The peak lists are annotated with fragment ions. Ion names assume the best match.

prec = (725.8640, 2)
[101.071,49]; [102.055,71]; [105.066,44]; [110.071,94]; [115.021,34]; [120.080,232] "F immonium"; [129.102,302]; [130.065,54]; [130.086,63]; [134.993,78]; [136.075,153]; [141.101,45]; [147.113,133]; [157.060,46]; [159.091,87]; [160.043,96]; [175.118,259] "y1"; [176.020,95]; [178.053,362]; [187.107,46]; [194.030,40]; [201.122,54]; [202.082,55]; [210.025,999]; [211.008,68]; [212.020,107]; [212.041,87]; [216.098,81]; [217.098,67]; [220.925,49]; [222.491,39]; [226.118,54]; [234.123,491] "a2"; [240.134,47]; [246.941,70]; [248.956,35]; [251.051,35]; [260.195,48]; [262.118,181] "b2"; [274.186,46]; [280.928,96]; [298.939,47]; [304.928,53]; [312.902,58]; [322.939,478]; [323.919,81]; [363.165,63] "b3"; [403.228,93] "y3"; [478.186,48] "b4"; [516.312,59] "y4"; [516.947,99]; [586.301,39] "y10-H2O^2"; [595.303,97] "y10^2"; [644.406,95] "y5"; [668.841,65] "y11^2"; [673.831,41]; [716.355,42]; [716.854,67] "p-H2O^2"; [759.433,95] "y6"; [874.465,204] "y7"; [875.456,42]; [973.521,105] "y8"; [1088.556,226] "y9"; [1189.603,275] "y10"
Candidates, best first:
  NFTDVDDKIIDR (confidence 0.99)
Modifications: none; Chemical formula: C62H99N17O23; Precursor error: +2.4 ppm; Matched intensity: 36%; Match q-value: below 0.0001; Neutral mass: 1449.713 Da

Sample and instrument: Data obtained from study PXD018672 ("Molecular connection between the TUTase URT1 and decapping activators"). The biological material was derived from Arabidopsis thaliana. Proteins were subjected to digestion with trypsin.